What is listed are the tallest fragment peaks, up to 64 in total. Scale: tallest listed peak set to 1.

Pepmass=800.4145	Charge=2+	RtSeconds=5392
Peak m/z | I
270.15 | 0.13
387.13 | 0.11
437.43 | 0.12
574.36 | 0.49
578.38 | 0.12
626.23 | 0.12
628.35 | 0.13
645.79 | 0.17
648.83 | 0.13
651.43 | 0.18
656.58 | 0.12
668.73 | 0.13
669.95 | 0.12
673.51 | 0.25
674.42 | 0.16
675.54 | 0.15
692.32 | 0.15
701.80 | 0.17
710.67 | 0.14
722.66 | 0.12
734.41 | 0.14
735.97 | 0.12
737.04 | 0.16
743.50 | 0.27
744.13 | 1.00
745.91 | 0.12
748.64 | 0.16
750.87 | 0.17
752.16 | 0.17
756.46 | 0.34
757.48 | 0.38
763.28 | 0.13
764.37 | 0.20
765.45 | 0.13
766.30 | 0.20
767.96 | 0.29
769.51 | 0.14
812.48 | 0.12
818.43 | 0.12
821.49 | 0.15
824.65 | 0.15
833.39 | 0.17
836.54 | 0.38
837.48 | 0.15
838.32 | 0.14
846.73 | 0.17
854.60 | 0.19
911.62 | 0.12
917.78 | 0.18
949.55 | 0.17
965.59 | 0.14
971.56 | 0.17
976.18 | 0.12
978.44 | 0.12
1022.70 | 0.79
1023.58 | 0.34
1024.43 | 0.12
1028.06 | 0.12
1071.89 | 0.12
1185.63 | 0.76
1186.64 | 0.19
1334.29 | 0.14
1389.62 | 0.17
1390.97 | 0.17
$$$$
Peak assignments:
* 574.36 = y6+
* 578.38 = b5+
* 673.51 = y7+
* 744.13 = y14++
* 764.37 = b7+
* 765.45 = b7+ isotope
* 836.54 = y8+
* 837.48 = y8+ isotope
* 965.59 = y9+
* 1022.70 = y10+
* 1023.58 = y10+ isotope
* 1185.63 = y11+
* 1186.64 = y11+ isotope
* 1389.62 = y13+
First choice: LPGFYGEYVGLTGAR (confident, 99%)
PTMs: none; Calculated monoisotopic mass: 1598.8093 Da; Share of listed intensity explained: 39%

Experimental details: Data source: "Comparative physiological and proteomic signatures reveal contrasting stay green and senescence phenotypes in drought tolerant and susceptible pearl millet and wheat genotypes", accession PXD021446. The study's record names Triticum aestivum and [Pennisetum] glaucum subsp. monodii. Recorded for this sample: extract: total protein, SDS-PAGE pre-fractionated, in-gel tryptic digest. Enzyme used for proteolysis: trypsin. How were the spectra acquired? On LTQ Orbitrap Elite, using CID. Fragment tolerance: 0.5 m/z.